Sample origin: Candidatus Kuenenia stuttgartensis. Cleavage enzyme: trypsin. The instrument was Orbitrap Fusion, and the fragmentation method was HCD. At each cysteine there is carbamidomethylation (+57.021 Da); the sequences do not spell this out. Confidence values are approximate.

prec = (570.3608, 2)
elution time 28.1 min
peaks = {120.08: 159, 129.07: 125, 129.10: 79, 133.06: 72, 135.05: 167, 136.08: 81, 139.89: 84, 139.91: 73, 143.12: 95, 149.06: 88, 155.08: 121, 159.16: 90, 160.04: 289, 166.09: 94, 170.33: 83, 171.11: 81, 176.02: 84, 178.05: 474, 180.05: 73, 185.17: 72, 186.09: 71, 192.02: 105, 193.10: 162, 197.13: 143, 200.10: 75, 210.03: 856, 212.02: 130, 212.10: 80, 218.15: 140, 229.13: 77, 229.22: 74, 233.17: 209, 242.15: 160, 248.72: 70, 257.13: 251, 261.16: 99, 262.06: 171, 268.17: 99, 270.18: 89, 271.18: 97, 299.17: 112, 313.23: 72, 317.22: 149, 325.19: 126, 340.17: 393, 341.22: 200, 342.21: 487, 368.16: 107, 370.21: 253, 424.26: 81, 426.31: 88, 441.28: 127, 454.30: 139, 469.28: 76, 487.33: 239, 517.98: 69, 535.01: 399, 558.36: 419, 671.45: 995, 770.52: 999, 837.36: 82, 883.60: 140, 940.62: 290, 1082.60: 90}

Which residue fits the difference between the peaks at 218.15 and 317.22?
Peak-to-peak difference 99.07; matches valine (V), residue mass 99.07.

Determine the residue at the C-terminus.
K, lysine.

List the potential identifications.
* AGAGLVLAGLVAK (prob. 0.99)

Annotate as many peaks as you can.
{"129.07": "b2+", "129.10": "y1-H2O+", "186.09": "int. GAG", "200.10": "b3+", "218.15": "y2+", "229.13": "a4+", "242.15": "int. AGL", "257.13": "b4+", "270.18": "int. GLV", "299.17": "int. GAGL", "317.22": "y3+", "341.22": "int. AGLV", "342.21": "a5+", "370.21": "b5+", "441.28": "a6+", "469.28": "b6+", "487.33": "y5+", "558.36": "y6+", "671.45": "y7+", "770.52": "y8+", "883.60": "y9+", "940.62": "y10+"}

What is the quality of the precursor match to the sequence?
Referenced to the computed m/z of 570.3610, the error is -0.3 ppm.

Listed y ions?
y2, y3, y5, y6, y7, y8, y9 and y10.